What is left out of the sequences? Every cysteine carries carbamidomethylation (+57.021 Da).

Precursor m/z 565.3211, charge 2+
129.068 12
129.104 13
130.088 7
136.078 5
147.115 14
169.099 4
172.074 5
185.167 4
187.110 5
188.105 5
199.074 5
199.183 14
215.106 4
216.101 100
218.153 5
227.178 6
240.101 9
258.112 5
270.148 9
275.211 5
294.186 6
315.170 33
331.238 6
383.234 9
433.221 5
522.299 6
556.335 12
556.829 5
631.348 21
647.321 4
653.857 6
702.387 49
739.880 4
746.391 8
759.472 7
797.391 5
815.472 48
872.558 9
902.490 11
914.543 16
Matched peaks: {"internal-AG": 129.068, "y1-H2O": 129.104, "y1-NH3": 130.088, "y1": 147.115, "internal-GN": 172.074, "a2": 188.105, "b2-NH3": 199.074, "b2": 216.101, "y2": 218.153, "b3": 315.170, "y3": 331.238, "y6": 631.348, "y7": 702.387, "y8": 815.472, "y9": 914.543}
Candidate: TNVLAGNELAK, 0.99
Chemical formula: C48H84N14O17 | Theoretical neutral mass: 1128.6139 Da | Precursor error: +12.2 ppm | Bond coverage: 7 of 10 | Neutral mass: 1128.628 Da | Order taken from the database: T1-N2, G6-E8

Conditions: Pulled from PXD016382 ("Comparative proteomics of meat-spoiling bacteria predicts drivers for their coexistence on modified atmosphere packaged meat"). Recorded for this sample: material: bacterial cells; medium: meat simulation medium; time: exponential growth phase. Digest: trypsin. Recorded with HCD fragmentation (instrument: Q Exactive HF-X).